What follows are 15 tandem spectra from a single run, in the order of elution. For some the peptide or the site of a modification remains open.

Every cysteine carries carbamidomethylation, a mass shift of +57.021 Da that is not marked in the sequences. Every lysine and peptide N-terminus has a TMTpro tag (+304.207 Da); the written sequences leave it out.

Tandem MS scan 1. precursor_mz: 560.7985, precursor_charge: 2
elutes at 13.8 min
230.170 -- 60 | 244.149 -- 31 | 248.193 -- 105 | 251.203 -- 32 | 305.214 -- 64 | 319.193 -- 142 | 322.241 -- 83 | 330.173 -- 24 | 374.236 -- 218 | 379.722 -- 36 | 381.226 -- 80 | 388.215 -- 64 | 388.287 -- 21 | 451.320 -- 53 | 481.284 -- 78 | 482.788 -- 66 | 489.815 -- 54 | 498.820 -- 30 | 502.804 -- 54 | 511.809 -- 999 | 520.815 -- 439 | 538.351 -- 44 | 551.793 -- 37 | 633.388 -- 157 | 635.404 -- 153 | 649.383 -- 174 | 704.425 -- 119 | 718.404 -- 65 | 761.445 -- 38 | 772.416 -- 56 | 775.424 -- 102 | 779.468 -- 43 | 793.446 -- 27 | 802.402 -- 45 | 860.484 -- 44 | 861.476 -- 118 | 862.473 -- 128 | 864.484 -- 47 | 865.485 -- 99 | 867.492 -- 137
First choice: unidentified

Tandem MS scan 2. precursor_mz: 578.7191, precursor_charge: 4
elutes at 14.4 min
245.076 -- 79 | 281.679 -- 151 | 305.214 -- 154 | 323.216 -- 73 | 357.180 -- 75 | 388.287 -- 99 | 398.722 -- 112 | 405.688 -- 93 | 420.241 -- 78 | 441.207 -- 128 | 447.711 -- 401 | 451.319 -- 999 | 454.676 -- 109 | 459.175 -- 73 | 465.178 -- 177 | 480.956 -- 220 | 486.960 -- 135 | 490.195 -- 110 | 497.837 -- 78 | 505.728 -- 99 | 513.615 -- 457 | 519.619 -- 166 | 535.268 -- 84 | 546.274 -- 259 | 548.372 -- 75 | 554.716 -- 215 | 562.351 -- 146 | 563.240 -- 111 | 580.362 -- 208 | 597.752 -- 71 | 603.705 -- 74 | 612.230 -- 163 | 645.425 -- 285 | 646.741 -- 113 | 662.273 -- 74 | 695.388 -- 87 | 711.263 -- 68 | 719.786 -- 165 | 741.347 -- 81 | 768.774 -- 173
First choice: none found

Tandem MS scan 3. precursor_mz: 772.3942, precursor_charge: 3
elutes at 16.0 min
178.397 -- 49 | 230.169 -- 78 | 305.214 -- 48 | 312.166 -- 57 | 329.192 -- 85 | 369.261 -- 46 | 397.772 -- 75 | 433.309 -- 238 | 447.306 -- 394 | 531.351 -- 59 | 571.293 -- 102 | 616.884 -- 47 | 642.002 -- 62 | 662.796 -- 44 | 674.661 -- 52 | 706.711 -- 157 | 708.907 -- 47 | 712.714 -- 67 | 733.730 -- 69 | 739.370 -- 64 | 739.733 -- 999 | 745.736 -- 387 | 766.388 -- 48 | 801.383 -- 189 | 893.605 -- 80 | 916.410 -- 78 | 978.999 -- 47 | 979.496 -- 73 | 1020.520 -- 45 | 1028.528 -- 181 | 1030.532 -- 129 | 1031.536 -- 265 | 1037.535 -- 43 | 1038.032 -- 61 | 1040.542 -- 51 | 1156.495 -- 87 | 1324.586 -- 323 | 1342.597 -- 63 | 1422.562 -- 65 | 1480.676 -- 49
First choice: unassigned

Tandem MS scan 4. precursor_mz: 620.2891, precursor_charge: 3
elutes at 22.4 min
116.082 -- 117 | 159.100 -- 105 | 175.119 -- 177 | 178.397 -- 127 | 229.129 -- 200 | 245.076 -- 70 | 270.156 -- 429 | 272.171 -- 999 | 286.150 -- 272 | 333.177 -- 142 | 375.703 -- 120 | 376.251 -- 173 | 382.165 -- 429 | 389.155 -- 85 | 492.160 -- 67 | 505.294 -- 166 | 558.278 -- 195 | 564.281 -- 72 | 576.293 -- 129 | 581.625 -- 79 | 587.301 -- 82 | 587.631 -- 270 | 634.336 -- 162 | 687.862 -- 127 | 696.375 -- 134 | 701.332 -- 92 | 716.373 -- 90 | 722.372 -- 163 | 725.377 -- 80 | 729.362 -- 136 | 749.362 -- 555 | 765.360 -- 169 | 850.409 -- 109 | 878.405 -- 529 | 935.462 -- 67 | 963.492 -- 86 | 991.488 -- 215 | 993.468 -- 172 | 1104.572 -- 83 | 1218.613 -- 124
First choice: unknown

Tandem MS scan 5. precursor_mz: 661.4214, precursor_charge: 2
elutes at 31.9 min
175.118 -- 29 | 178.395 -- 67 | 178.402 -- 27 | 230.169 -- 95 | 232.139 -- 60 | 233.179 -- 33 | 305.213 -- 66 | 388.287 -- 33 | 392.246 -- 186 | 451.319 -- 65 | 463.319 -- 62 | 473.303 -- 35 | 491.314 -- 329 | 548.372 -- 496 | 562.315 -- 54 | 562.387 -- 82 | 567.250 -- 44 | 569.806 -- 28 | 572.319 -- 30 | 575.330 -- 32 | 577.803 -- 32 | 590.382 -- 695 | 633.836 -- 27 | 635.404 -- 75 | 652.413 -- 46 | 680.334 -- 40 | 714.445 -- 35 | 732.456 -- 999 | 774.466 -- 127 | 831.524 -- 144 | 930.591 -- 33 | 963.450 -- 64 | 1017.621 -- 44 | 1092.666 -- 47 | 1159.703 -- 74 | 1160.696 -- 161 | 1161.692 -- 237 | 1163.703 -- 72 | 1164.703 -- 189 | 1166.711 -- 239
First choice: TLAPSPK
Estimated confidence: leaning
Labelled peaks:
  305.213 cleaved tag
  451.319 y1
  548.372 y2
  562.387 a3
  590.382 b3
  635.404 y3
  652.413 prec-H2O++
  714.445 y4-H2O
  732.456 y4
  774.466 b5

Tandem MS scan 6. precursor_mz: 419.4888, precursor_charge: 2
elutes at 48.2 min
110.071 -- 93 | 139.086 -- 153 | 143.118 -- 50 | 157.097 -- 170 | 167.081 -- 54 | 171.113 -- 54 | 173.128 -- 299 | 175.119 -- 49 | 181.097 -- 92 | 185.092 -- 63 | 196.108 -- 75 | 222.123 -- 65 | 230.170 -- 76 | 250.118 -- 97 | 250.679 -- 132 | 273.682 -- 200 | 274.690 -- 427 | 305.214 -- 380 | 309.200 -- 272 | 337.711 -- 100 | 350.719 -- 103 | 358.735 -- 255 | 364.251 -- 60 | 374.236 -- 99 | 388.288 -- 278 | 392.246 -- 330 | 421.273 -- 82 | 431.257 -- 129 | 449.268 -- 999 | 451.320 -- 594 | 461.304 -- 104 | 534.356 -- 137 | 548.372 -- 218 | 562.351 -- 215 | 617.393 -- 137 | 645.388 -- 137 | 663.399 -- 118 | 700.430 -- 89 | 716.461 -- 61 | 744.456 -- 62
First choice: no confident match

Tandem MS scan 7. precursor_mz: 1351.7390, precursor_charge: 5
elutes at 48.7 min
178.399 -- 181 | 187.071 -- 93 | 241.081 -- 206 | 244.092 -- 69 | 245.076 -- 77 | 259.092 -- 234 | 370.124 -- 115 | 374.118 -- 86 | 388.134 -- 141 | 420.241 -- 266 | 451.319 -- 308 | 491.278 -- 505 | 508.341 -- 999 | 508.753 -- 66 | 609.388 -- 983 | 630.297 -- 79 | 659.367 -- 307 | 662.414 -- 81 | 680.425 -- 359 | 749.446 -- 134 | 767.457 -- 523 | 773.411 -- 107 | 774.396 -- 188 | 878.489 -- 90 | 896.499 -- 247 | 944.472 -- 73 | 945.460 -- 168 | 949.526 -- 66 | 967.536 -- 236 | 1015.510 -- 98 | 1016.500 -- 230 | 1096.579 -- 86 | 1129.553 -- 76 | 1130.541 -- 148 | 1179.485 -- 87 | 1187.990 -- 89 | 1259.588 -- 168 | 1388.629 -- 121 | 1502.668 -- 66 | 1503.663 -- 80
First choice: unidentified

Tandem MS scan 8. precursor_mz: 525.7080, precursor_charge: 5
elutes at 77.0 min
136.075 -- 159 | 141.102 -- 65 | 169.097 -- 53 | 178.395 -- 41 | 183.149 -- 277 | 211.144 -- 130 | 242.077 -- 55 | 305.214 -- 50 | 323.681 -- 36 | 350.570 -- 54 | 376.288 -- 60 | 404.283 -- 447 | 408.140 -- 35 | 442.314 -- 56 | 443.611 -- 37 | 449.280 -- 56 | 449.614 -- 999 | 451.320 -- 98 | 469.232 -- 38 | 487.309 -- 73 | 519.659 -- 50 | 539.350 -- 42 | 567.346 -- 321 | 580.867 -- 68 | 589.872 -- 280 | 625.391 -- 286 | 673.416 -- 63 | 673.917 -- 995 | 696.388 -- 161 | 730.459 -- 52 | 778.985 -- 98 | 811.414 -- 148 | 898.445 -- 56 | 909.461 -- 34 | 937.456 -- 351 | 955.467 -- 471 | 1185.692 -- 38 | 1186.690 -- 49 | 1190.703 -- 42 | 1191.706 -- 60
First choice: unassigned

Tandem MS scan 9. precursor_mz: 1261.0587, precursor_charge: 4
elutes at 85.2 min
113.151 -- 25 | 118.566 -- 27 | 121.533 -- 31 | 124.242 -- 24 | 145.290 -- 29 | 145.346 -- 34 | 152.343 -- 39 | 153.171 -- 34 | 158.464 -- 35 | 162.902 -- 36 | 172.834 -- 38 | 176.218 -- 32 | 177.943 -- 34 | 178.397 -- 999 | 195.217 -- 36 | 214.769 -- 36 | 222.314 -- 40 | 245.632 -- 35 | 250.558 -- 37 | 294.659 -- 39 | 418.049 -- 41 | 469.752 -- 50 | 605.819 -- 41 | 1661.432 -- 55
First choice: none found

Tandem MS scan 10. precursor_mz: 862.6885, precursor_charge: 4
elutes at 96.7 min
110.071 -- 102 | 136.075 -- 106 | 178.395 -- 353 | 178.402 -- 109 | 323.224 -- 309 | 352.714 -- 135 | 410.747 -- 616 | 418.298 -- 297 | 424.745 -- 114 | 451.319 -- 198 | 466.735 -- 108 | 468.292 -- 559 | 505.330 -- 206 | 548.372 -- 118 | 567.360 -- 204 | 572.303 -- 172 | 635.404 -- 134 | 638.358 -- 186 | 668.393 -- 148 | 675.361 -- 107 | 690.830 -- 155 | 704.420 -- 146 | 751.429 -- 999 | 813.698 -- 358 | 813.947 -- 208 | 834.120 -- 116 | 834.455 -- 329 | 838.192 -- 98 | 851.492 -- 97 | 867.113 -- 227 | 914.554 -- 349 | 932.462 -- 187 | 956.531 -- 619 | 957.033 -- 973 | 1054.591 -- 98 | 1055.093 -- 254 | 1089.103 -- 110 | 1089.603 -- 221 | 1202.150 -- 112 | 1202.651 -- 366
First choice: unidentified

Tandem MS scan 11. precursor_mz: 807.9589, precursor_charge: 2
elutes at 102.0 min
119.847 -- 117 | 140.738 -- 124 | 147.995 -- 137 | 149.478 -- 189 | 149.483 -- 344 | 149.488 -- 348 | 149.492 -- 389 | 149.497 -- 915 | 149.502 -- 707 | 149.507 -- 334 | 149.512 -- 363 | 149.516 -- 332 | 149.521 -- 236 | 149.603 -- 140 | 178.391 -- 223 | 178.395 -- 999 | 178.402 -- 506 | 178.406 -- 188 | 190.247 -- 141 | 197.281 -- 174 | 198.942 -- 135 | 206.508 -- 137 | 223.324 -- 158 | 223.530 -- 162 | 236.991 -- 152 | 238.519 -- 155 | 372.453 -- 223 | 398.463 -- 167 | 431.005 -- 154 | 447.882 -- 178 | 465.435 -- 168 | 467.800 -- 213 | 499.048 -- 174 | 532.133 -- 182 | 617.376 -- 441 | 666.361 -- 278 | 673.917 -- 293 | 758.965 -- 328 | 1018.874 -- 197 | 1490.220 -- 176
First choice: unidentified

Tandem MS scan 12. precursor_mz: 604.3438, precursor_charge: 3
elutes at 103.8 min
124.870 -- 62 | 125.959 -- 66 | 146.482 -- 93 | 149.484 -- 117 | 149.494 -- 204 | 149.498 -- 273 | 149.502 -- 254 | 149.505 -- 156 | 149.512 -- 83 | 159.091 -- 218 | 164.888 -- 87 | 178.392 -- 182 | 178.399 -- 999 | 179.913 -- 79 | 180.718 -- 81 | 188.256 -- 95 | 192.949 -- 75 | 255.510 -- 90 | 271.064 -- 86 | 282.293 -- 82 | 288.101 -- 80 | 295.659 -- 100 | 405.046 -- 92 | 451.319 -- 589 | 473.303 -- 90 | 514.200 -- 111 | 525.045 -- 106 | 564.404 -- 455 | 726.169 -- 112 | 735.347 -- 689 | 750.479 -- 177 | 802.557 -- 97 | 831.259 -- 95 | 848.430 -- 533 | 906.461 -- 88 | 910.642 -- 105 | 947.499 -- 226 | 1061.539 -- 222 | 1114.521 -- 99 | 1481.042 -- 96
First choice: EADDIVNWLK
Estimated confidence: fairly confident
Precursor mass error: -1.4 ppm
Source protein: Protein disulfide-isomerase (P4HB, P07237)
Labelled peaks:
  159.091 imm. W
  451.319 y1
  564.404 y2
  735.347 b4
  750.479 y3
  848.430 b5
  947.499 b6
  1061.539 b7

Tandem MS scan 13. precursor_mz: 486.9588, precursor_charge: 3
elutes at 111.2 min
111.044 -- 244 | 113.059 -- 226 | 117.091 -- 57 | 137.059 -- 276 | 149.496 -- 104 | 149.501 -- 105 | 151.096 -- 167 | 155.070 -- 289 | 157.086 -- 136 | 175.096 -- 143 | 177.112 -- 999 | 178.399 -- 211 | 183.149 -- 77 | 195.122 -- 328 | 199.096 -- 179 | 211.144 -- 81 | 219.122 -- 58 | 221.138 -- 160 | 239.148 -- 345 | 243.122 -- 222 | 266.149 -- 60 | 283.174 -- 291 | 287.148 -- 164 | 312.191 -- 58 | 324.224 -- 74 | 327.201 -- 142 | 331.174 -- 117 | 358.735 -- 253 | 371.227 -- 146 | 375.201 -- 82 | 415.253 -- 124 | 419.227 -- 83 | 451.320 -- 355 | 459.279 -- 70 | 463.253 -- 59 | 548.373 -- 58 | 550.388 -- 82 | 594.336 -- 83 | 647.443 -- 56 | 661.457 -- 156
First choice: no confident match

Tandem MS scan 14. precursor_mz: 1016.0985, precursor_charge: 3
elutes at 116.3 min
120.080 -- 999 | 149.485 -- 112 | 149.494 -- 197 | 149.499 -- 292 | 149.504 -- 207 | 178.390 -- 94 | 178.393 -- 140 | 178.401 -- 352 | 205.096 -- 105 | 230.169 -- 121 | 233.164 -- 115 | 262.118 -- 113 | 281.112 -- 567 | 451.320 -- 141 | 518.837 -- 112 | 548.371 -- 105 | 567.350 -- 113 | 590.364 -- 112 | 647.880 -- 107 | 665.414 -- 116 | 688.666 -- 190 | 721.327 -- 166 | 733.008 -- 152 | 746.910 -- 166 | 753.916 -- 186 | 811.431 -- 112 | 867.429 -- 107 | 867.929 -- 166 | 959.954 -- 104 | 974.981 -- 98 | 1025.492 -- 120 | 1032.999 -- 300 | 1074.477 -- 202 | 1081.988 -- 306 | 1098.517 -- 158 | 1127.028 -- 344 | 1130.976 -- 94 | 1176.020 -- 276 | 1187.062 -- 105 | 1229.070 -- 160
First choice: unknown

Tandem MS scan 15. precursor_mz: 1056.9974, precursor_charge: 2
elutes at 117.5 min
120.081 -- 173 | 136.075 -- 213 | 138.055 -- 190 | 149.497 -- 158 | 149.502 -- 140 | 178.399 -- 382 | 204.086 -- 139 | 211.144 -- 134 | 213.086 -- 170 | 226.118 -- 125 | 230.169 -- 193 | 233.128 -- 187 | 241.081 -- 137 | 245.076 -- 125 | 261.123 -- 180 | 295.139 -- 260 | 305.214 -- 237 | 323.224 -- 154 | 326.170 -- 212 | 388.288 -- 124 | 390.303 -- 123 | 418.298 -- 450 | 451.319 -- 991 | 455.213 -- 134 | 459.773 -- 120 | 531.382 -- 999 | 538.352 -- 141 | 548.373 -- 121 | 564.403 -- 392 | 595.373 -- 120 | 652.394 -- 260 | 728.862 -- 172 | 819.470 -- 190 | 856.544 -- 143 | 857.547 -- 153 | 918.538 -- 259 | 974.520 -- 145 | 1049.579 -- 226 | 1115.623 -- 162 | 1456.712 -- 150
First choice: none found

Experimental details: The sample was obtained from Homo sapiens. Urea lysis, reduction/alkylation, LysC/trypsin digestion, TMTpro-18plex labelling, Fe-NTA phosphopeptide enrichment (mini-phos), StageTip desalting; nanoLC on Accucore C18 column, Orbitrap Fusion Lumos with FAIMSpro, high-resolution MS2. Conditions of this sample: extract: phosphopeptide enrichment (Fe-NTA). Peptides were generated by digestion with trypsin. Run on Orbitrap Fusion Lumos, fragmented with HCD.